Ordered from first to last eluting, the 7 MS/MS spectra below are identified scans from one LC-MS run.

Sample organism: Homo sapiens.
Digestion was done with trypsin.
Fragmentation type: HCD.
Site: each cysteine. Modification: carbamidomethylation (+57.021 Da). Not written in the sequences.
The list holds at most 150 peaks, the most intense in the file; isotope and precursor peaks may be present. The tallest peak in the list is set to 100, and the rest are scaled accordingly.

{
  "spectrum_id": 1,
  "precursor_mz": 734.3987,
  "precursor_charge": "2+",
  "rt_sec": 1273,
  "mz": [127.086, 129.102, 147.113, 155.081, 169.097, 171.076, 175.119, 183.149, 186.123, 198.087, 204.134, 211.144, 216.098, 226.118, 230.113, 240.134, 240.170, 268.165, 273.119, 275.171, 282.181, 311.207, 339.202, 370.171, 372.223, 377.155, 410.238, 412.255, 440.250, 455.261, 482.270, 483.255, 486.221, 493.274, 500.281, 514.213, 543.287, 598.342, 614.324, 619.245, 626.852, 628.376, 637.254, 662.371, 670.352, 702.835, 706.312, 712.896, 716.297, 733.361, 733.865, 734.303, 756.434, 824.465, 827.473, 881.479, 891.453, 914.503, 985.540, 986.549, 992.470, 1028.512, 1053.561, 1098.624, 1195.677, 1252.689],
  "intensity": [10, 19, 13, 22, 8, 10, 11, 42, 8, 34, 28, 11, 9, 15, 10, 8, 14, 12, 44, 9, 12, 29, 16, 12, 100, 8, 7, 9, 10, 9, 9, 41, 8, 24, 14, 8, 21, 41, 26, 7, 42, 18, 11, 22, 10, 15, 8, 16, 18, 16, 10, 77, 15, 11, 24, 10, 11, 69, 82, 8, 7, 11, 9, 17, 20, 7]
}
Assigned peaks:
mz,ion
147.113,y1
204.134,y2
275.171,y3
372.223,y4
500.281,y5
628.376,y6
756.434,y7
827.473,y8
914.503,y9
985.540,y10
493.274,y10²⁺
1098.624,y11
1195.677,y12
598.342,y12²⁺
1252.689,y13
626.852,y13²⁺
662.371,y14²⁺
216.098,b2
273.119,b3
370.171,b4
483.255,b5
129.102,y1-H2O
186.123,y2-H2O
198.087,b2-H2O
455.261,a5
127.086,internal GP-CO
155.081,internal GP
169.097,internal PA
183.149,internal PI-CO
211.144,internal PI
226.118,internal QP
230.113,internal ASA
268.165,internal GPI
282.181,internal PIA
339.202,internal AGPI
440.250,internal PIASA
482.270,internal QKQP
986.549,y10 13C
Top hit: (carb)-TAGPIASAQKQPAGK
Conf.: very high, 99%
Calculated monoisotopic mass: 1466.7841 Da | Protein match: Microtubule-associated protein 4 (MAP4, P27816) | Species: Homo sapiens

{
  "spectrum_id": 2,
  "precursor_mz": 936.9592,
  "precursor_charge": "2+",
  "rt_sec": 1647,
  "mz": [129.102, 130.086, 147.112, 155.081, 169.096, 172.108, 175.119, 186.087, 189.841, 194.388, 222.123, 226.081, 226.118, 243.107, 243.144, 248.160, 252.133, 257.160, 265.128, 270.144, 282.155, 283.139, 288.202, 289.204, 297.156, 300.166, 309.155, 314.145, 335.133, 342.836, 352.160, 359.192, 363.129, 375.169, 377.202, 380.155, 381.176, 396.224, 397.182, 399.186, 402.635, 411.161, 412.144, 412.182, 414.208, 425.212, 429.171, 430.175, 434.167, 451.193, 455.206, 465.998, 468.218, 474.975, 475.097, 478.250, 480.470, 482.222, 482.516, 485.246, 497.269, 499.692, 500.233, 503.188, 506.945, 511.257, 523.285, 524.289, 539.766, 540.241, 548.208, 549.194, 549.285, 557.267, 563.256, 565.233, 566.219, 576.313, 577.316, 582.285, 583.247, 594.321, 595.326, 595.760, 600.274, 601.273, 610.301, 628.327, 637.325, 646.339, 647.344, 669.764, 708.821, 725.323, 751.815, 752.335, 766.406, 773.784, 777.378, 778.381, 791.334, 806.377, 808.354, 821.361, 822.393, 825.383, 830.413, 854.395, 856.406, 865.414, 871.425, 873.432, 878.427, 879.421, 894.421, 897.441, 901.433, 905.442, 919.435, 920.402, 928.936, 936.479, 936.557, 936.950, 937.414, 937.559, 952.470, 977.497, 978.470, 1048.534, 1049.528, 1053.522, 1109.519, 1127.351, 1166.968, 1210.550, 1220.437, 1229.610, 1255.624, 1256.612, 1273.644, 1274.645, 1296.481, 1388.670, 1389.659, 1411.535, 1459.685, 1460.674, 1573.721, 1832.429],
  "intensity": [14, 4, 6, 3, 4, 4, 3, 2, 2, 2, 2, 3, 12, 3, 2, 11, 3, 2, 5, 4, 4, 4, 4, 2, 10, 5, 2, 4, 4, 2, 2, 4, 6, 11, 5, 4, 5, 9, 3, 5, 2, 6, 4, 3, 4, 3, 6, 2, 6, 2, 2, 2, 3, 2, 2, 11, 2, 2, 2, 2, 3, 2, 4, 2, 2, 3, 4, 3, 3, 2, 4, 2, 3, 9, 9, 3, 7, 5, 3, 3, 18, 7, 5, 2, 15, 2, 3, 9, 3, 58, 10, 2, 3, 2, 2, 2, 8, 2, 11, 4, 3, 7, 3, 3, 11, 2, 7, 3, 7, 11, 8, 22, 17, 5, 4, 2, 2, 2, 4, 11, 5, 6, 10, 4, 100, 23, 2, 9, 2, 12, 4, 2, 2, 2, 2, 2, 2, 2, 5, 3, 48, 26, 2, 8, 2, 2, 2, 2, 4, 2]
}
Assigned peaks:
mz,ion
147.112,y1
248.160,y2
377.202,y3
478.250,y4
549.285,y5
646.339,y6
777.378,y7
878.427,y8
977.497,y9
1048.534,y10
1273.644,y12
637.325,y12²⁺
1388.670,y13
172.108,b1
300.166,b2
414.208,b3
485.246,b4
600.274,b5
825.383,b7
129.102,y1-H2O
130.086,y1-NH3
359.192,y3-H2O
628.327,y6-H2O
1255.624,y12-H2O
282.155,b2-H2O
283.139,b2-NH3
397.182,b3-NH3
468.218,b4-NH3
583.247,b5-NH3
808.354,b7-NH3
978.470,b9-NH3
539.766,b10-H2O²⁺
1210.550,b11-NH3
169.096,internal PA
186.087,internal NA
226.118,internal PQ
243.107,internal QN
252.133,internal PAT-H2O
270.144,internal PAT
297.156,internal PQA
314.145,internal QNA
396.224,internal PQAV
399.186,internal PATE
412.182,internal ADPQ
429.171,internal QNAD
497.269,internal PQAVT
500.233,internal PATET
430.175,internal QNAD 13C
601.273,b5 13C
647.344,y6 13C
778.381,y7 13C
1049.528,y10 13C
1274.645,y12 13C
Top hit: (carb)-KQNADPQAVTMPATETK
Conf.: very high, 99%
Calculated monoisotopic mass: 1871.9047 Da | Protein match: Melanoma-associated antigen D2 (MAGED2, Q9UNF1) | Species: Homo sapiens

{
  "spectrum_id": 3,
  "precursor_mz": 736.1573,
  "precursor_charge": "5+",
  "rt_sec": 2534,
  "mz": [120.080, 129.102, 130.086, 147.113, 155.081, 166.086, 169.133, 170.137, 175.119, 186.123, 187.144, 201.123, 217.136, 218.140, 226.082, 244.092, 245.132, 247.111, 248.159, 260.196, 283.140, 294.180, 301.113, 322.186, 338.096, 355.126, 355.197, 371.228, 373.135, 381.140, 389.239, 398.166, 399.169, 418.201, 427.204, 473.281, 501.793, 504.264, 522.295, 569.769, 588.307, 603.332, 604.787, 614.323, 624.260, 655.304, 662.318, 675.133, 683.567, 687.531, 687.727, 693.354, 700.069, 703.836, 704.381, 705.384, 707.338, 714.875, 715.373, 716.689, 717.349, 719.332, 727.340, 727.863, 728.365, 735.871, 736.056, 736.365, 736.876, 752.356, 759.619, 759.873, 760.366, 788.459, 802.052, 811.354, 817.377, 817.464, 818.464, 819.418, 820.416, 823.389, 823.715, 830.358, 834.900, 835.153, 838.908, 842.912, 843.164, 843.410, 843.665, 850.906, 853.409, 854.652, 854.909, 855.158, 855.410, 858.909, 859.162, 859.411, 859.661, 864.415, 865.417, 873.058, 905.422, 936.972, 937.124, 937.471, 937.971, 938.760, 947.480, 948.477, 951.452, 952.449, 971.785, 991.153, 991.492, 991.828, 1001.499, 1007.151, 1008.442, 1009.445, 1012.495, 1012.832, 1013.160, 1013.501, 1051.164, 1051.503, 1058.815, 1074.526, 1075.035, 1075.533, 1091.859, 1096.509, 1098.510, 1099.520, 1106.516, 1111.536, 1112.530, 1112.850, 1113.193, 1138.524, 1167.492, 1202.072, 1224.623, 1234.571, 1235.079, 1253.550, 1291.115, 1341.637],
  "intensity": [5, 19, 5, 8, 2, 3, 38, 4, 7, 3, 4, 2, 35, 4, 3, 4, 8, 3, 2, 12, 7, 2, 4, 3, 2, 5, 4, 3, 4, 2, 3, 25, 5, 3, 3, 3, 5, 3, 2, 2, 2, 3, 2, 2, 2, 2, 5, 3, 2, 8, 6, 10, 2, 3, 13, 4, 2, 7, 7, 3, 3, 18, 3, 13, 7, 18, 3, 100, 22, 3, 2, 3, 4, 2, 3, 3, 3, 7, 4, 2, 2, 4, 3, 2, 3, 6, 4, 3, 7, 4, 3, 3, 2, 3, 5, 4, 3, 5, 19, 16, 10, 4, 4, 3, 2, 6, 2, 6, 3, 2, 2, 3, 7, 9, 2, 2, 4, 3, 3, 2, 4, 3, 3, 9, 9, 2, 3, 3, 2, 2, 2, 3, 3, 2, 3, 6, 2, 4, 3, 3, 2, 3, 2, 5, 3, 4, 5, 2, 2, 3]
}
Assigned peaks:
mz,ion
147.113,y1
260.196,y2
389.239,y3
504.264,y4
603.332,y5
704.381,y6
817.464,y7
473.281,y8²⁺
501.793,y9²⁺
936.972,y16²⁺
1074.526,y18²⁺
716.689,y18³⁺
937.124,y24³⁺
1012.495,y26³⁺
245.132,b2
129.102,y1-H2O
130.086,y1-NH3
371.228,y3-H2O
614.323,y11-H2O²⁺
217.136,a2
283.140,internal PGQ
301.113,internal GQD
355.197,internal PEK
398.166,internal PGQD
624.260,internal PGQDPE
120.080,imm F
218.140,a2 13C
399.169,internal PGQD 13C
705.384,y6 13C
818.464,y7 13C
937.471,y16²⁺ 13C
937.971,y16²⁺ 13C2
1012.832,y26³⁺ 13C
1013.160,y26³⁺ 13C2
1013.501,y26³⁺ 13C3
1075.035,y18²⁺ 13C
1075.533,y18²⁺ 13C2
Top hit: LMPGQDPEKTIGDM(ox)FQNQDRNQDGKITVDELK
Conf.: high, 85%
Calculated monoisotopic mass: 3675.7509 Da | Protein match: Peptidyl-prolyl cis-trans isomerase FKBP10 (FKBP10, Q96AY3) | Species: Homo sapiens

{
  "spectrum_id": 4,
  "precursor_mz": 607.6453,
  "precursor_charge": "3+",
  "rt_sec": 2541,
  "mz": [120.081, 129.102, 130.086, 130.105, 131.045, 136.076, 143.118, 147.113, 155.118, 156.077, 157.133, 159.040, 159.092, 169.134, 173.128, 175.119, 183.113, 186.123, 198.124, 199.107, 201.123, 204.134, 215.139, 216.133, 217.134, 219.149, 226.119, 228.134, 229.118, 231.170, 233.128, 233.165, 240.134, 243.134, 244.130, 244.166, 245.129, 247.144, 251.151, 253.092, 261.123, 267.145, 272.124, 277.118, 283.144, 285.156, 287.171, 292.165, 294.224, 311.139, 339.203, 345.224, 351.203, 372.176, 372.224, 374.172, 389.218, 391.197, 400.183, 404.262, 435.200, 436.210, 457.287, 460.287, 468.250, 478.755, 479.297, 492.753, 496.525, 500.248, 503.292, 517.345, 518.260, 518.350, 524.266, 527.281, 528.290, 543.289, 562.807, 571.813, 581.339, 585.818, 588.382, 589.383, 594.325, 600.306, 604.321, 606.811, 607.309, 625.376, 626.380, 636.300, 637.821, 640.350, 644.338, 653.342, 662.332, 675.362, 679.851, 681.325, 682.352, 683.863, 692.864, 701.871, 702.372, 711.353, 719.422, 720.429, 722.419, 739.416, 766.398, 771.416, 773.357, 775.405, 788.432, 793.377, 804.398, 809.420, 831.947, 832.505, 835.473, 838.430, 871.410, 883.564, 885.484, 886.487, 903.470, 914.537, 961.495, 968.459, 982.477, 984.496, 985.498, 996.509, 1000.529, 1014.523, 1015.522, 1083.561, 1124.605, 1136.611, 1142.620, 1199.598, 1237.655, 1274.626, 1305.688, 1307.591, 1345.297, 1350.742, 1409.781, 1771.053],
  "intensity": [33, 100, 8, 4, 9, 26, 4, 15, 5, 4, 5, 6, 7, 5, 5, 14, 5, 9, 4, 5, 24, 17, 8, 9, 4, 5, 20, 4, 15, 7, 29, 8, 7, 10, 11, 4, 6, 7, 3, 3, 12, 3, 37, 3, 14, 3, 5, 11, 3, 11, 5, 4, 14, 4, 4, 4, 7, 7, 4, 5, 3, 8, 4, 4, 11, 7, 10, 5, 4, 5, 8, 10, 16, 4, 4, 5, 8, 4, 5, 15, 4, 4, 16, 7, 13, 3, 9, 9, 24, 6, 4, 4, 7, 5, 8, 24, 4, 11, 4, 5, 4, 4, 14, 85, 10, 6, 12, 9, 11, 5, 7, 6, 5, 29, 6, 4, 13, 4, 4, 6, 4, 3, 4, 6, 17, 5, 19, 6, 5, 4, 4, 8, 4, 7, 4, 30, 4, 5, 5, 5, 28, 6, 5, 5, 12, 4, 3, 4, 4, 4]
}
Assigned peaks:
mz,ion
147.113,y1
204.134,y2
351.203,y3
479.297,y4
594.325,y5
722.419,y6
885.484,y7
1014.523,y8
1142.620,y9
571.813,y9²⁺
1305.688,y10
653.342,y10²⁺
701.871,y11²⁺
468.250,y11³⁺
775.405,y12²⁺
831.947,y13²⁺
159.040,b1
272.124,b2
129.102,y1-H2O
130.086,y1-NH3
186.123,y2-H2O
996.509,y8-H2O
1124.605,y9-H2O
562.807,y9-H2O²⁺
644.338,y10-H2O²⁺
692.864,y11-H2O²⁺
766.398,y12-H2O²⁺
131.045,a1
244.130,a2
391.197,a3
217.134,internal FP-CO
233.128,internal PY-CO
245.129,internal FP
261.123,internal PY
292.165,internal YK
372.224,internal KDK
389.218,internal PYK
518.260,internal PYKE
681.325,internal PYKEY
809.420,internal PYKEYK
120.081,imm F
136.076,imm Y
130.105,y1-H2O 13C
702.372,y11²⁺ 13C
886.487,y7 13C
1015.522,y8 13C
Top hit: (carb)-DLFPYKEYKDKFGK
Conf.: very high, 99%
Calculated monoisotopic mass: 1819.9145 Da | Protein match: Hepatoma-derived growth factor-related protein 3 (HDGFL3, Q9Y3E1) | Species: Homo sapiens

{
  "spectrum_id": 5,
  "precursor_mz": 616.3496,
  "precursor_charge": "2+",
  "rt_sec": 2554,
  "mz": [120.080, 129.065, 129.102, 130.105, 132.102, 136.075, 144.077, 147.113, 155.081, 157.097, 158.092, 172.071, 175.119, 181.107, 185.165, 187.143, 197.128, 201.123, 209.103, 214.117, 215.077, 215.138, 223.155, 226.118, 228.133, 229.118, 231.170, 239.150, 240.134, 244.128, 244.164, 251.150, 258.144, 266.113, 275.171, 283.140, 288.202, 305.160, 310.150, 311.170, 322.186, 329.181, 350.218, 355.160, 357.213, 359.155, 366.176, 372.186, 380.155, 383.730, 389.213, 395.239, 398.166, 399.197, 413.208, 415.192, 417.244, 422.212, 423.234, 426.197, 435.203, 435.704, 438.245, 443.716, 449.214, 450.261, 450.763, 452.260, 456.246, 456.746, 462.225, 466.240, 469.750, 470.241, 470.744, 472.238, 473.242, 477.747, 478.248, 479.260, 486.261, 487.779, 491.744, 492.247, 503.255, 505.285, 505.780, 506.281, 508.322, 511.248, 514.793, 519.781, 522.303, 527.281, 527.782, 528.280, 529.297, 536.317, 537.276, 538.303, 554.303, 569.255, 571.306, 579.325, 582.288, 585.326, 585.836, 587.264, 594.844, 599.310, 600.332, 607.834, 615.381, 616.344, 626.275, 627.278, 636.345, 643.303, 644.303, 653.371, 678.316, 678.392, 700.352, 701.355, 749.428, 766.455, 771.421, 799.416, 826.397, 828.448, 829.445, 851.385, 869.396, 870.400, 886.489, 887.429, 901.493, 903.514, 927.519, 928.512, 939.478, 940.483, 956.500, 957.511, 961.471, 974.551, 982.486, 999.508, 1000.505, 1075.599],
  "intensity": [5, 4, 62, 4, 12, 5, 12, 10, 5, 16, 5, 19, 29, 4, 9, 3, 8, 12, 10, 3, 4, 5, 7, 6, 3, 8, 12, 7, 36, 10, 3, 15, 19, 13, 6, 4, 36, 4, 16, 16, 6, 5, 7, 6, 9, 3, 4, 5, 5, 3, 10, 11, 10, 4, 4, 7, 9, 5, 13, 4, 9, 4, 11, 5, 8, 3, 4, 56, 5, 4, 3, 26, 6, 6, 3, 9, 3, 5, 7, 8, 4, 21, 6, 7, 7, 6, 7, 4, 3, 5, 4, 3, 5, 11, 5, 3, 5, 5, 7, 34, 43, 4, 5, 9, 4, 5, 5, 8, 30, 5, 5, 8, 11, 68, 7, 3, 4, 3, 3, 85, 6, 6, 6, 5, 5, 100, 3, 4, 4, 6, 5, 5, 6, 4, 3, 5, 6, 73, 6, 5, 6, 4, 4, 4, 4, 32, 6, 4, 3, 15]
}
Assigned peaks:
mz,ion
175.119,y1
288.202,y2
417.244,y3
554.303,y4
653.371,y5
766.455,y6
383.730,y6²⁺
903.514,y7
452.260,y7²⁺
974.551,y8
487.779,y8²⁺
1075.599,y9
538.303,y9²⁺
157.097,b1
258.144,b2
329.181,b3
466.240,b4
579.325,b5
678.392,b6
529.297,b9²⁺
158.092,y1-NH3
537.276,y4-NH3
636.345,y5-NH3
749.428,y6-NH3
886.489,y7-NH3
240.134,b2-H2O
311.170,b3-H2O
129.102,a1
438.245,a4
607.834,parent-NH3²⁺
616.344,parent²⁺
181.107,internal AH-CO
209.103,internal AH
223.155,internal HL-CO
251.150,internal HL
310.150,internal TAH
322.186,internal AHL
350.218,internal HLV
366.176,internal VHE
423.234,internal TAHL
479.260,internal LVHE
130.105,a1 13C
Top hit: (carb)-ITAHLVHELR
Conf.: very high, 99%
Calculated monoisotopic mass: 1230.6833 Da | Protein match: 3-ketoacyl-CoA thiolase, mitochondrial (ACAA2, P42765) | Species: Homo sapiens

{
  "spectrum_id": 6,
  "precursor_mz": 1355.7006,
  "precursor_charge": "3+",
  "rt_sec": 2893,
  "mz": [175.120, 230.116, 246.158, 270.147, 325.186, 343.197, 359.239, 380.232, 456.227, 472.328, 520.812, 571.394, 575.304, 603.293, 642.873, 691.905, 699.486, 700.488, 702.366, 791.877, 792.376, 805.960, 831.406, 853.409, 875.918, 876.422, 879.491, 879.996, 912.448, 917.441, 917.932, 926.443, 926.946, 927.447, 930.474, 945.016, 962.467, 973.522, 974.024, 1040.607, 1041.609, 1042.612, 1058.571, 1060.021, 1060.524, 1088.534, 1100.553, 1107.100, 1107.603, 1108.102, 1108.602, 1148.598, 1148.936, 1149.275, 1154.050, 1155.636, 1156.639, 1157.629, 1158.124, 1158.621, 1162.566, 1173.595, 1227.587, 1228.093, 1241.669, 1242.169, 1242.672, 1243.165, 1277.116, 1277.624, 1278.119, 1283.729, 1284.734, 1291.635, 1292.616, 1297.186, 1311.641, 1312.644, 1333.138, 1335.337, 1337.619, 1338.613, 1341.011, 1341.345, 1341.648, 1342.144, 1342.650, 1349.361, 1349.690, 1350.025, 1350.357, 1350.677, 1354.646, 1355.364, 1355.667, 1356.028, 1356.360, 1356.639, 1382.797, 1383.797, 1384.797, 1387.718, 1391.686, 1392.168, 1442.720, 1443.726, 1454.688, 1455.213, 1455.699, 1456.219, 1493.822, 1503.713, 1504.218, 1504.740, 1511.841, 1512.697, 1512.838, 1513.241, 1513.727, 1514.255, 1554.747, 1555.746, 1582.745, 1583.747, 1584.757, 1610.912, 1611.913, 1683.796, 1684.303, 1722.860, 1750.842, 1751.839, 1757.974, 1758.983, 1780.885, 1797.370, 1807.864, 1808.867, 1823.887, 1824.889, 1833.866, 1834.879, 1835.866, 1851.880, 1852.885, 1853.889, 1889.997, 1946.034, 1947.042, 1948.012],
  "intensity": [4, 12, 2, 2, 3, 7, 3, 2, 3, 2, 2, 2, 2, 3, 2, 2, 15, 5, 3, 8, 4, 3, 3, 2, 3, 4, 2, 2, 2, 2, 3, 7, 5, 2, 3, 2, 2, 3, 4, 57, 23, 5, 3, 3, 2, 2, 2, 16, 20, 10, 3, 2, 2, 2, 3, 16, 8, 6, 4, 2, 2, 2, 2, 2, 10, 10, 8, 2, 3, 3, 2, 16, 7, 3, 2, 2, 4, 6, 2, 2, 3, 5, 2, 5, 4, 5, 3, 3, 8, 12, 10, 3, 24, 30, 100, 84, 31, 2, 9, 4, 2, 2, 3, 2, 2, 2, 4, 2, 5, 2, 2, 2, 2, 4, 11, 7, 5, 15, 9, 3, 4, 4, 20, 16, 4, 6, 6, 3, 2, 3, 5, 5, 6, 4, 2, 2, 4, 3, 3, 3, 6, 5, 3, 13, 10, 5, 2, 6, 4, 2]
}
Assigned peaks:
mz,ion
175.120,y1
246.158,y2
359.239,y3
472.328,y4
571.394,y5
699.486,y6
1040.607,y9
520.812,y9²⁺
1155.636,y10
1283.729,y11
1382.797,y12
691.905,y12²⁺
1511.841,y13
1610.912,y14
805.960,y14²⁺
1757.974,y15
879.491,y15²⁺
945.016,y16²⁺
1946.034,y17
973.522,y17²⁺
1058.571,y19²⁺
1107.100,y20²⁺
1241.669,y23²⁺
230.116,b2
343.197,b3
1162.566,b9
1291.635,b10
1454.688,b11
1582.745,b12
791.877,b12²⁺
1750.842,b14
875.918,b14²⁺
1851.880,b15
926.443,b15²⁺
1060.021,b18²⁺
1088.534,b19²⁺
1154.050,b20²⁺
1227.587,b21²⁺
1277.116,b22²⁺
1341.648,b23²⁺
1455.213,b25²⁺
1493.822,y13-H2O
1297.186,y24-NH3²⁺
325.186,b3-H2O
831.406,b13-H2O²⁺
1833.866,b15-H2O
917.441,b15-H2O²⁺
917.932,b15-NH3²⁺
1333.138,b23-NH3²⁺
1503.713,b26-H2O²⁺
1554.747,a12
1823.887,a15
1349.361,parent-H2O³⁺
1355.364,parent³⁺
456.227,internal PGLGM
603.293,internal PGLGMF
700.488,y6 13C
792.376,b12²⁺ 13C
876.422,b14²⁺ 13C
879.996,y15²⁺ 13C
926.946,b15²⁺ 13C
927.447,b15²⁺ 13C2
974.024,y17²⁺ 13C
1041.609,y9 13C
1042.612,y9 13C2
1060.524,b18²⁺ 13C
1107.603,y20²⁺ 13C
1108.102,y20²⁺ 13C2
1108.602,y20²⁺ 13C3
1156.639,y10 13C
1228.093,b21²⁺ 13C
1242.169,y23²⁺ 13C
1242.672,y23²⁺ 13C2
1243.165,y23²⁺ 13C3
1277.624,b22²⁺ 13C
1278.119,b22²⁺ 13C2
1284.734,y11 13C
1342.144,b23²⁺ 13C
1342.650,b23²⁺ 13C2
1349.690,parent-H2O³⁺ 13C
1350.025,parent-H2O³⁺ 13C2
1350.357,parent-H2O³⁺ 13C3
1383.797,y12 13C
1384.797,y12 13C2
1455.699,b11 13C
1504.218,b26-H2O²⁺ 13C
1512.838,y13 13C
1555.746,a12 13C
1583.747,b12 13C
1584.757,b12 13C2
1611.913,y14 13C
1751.839,b14 13C
1758.983,y15 13C
1824.889,a15 13C
1834.879,b15-H2O 13C
1852.885,b15 13C
1853.889,b15 13C2
1947.042,y17 13C
Top hit: TQLYDKQREEYQPATPGLGMFVEVKDPEDKVILAR selected as M+1
Conf.: high, 90%
Calculated monoisotopic mass: 4063.0725 Da | Protein match: Transmembrane emp24 domain-containing protein 9 (TMED9, Q9BVK6) | Species: Homo sapiens

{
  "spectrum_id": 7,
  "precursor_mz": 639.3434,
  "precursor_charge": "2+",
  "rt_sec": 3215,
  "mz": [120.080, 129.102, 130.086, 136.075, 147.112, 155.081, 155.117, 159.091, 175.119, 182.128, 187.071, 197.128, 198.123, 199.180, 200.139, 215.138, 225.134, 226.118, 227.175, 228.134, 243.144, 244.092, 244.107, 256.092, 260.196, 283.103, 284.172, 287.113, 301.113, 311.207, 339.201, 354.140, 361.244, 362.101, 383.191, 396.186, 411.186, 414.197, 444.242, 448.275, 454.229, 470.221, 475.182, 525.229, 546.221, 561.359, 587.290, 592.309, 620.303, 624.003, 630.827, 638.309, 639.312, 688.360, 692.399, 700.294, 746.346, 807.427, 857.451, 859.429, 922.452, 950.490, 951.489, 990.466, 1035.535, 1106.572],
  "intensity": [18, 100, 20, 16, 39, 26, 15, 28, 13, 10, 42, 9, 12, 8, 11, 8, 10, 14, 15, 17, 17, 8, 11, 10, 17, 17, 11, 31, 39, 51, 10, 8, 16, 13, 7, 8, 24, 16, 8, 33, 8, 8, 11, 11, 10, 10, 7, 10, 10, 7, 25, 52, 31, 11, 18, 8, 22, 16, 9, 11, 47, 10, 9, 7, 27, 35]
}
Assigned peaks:
mz,ion
147.112,y1
260.196,y2
361.244,y3
448.275,y4
561.359,y5
692.399,y6
807.427,y7
922.452,y8
1035.535,y9
1106.572,y10
243.144,b2
129.102,y1-H2O
130.086,y1-NH3
225.134,b2-H2O
226.118,b2-NH3
339.201,b3-NH3
454.229,b4-NH3
700.294,b6-NH3
630.827,parent-NH3²⁺
362.101,internal DDM
475.182,internal LDDM
Top hit: (carb)-KALDDMISTLK
Conf.: very high, 99%
Calculated monoisotopic mass: 1276.6697 Da | Protein match: T-complex protein 1 subunit gamma (CCT3, P49368) | Species: Homo sapiens